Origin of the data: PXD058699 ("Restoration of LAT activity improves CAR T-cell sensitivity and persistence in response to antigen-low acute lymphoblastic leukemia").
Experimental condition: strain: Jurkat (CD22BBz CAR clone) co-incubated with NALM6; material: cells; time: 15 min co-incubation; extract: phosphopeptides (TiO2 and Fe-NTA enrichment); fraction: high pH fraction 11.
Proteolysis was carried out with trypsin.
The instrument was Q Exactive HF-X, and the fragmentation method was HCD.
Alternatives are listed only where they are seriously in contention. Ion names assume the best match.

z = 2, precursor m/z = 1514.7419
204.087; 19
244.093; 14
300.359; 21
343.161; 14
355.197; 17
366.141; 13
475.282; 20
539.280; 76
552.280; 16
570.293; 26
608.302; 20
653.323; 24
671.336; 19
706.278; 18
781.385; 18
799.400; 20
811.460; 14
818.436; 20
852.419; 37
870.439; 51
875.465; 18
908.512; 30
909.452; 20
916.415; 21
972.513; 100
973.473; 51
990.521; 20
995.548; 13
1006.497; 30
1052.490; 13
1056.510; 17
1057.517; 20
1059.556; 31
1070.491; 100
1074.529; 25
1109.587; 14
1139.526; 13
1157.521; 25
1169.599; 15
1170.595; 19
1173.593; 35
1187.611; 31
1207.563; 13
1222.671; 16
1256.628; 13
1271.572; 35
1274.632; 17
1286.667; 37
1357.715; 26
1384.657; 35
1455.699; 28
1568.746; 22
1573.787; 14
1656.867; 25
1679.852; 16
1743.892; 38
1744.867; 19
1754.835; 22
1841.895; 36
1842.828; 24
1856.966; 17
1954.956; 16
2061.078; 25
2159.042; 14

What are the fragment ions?
| m/z | ion |
|---|---|
| 355.197 | y3 +GM(+15.99)K(+4.03) |
| 539.280 | y5 +PS |
| 706.278 | y6 +S(+79.97) |
| 916.415 | y8 +PL |
| 1070.491 | y10 +PG |
| 1157.521 | y11 +S |
| 1271.572 | y12 +N |
| 1384.657 | y13 +L |
| 1455.699 | y14 +A |
| 1754.835 | y17 +GEL |
| 1841.895 | y18 +S |
| 1954.956 | y19 +L |
| 2159.042 | y21 +GF |
| 244.093 | b3 +DAG |
| 343.161 | b4 +V |
| 570.293 | b7 +GGL |
| 671.336 | b8 +T |
| 799.400 | b9 +Q |
| 870.439 | b10 +A |
| 1074.529 | b12 +GF |
| 1187.611 | b13 +L |
| 1274.632 | b14 +S |
| 1573.787 | b17 +GEL |
| 475.282 | y5-CH4SO |
| 608.302 | y6-H3PO4 |
| 818.436 | y8-H3PO4 |
| 875.465 | y9-H3PO4 |
| 972.513 | y10-H3PO4 |
| 1006.497 | y10-CH4SO |
| 1052.490 | y10-H2O |
| 1059.556 | y11-H3PO4 |
| 1139.526 | y11-H2O |
| 1173.593 | y12-H3PO4 |
| 1207.563 | y12-CH4SO |
| 1286.667 | y13-H3PO4 |
| 1357.715 | y14-H3PO4 |
| 1656.867 | y17-H3PO4 |
| 1743.892 | y18-H3PO4 |
| 1856.966 | y19-H3PO4 |
| 2061.078 | y21-H3PO4 |
| 552.280 | b7-H2O |
| 653.323 | b8-H2O |
| 781.385 | b9-H2O |
| 852.419 | b10-H2O |
| 909.452 | b11-H2O |
| 1056.510 | b12-H2O |
| 1169.599 | b13-H2O |
| 1170.595 | b13-NH3 |
| 1256.628 | b14-H2O |
| 1057.517 | b12-H2O isotope |

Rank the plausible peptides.
DAGVGGLTQAGFLSGELALNSPGPLS(+79.97)PSGM(+15.99)K(+4.03), 99%

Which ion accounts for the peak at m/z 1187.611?
m/z 1187.611 is assigned as b13, that is, the first 13 residues (DAGVGGLTQAGFL), charge 1+.